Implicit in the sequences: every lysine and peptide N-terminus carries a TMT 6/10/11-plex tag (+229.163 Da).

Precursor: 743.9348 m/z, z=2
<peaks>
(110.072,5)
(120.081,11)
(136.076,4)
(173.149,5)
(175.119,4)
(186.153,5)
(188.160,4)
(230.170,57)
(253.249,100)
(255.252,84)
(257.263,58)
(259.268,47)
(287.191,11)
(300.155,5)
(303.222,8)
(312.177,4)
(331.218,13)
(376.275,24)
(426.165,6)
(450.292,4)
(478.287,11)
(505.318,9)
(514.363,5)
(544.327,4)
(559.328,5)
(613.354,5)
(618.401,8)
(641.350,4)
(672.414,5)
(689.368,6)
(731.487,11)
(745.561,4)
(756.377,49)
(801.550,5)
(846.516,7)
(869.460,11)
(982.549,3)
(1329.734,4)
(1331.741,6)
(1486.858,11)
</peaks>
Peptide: TFYDLLEK
Estimated probability: 99%
Lower-ranked matches: none close
PTMs: only the fixed ones
Formula: C65[13C]8H113N11[15N]2O19
Precursor error: +4.4 ppm
Intensity explained: 41%
Bond coverage: 7 of 7
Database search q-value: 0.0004
Protein match: CP12 domain-containing protein (KIW84_064411, A0A9D4WA57)
Location: 47-54
Organism: Pisum sativum
Neutral mass: 1485.855 Da
Order not fixed by the main ion series: none
Peak identities:
376.275,y1 +K
505.318,y2 +E
618.401,y3 +L
731.487,y4 +L
846.516,y5 +D
331.218,b1 +T
478.287,b2 +F
641.350,b3 +Y
756.377,b4 +D
869.460,b5 +L
982.549,b6 +L
303.222,a1
450.292,a2
613.354,a3
1486.858,prec
426.165,internal FYD
120.081,Imm-F
136.076,Imm-Y
230.170,cleaved tag

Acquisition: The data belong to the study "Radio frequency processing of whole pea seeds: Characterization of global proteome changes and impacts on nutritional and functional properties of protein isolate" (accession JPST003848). The origin of the sample is Lathyrus oleraceus subsp. oleraceus. The sample: material: seed protein isolate. Digestion of the proteins employed trypsin. Data were collected on Q Exactive.